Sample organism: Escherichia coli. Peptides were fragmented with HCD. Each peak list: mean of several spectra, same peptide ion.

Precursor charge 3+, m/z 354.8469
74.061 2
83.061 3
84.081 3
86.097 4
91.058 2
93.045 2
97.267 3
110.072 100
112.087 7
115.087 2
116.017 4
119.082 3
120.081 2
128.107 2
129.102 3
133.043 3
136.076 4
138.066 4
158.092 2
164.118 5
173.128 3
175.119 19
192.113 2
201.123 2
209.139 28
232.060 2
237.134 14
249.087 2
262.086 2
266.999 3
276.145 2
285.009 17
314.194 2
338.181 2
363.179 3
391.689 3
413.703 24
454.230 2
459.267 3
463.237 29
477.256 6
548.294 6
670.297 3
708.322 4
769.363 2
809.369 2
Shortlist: {"HVTC(cam)AYRR": "near certain"}
Elemental formula: C44H71N17O12S
Cleavages seen: 4 of 7
Source protein: Glutamate synthase [NADPH] small chain (gltD, P09832)
Protein positions: 313-320
Protein's organism: Escherichia coli
What each peak is:
74.061 2 immonium T
83.061 3 none
84.081 3 none
86.097 4 none
91.058 2 none
93.045 2 none
97.267 3 none
110.072 100 immonium H
112.087 7 immonium R-17
115.087 2 none
116.017 4 none
119.082 3 none
120.081 2 none
128.107 2 none
129.102 3 none
133.043 3 immonium C(cam)
136.076 4 immonium Y
138.066 4 none
158.092 2 y_1-17
164.118 5 none
173.128 3 int VT-28
175.119 19 y_1
192.113 2 none
201.123 2 int VT
209.139 28 a_2
232.060 2 none
237.134 14 b_2
249.087 2 none
262.086 2 int TC(cam)
266.999 3 none
276.145 2 none
285.009 17 none
314.194 2 y_2-17
338.181 2 b_3
363.179 3 y_5^2+
391.689 3 none
413.703 24 y_6^2+
454.230 2 y_7-18^2+
459.267 3 none
463.237 29 y_7^2+
477.256 6 y_3-17
548.294 6 y_4-17
670.297 3 none
708.322 4 y_5-17
769.363 2 none
809.369 2 y_6-17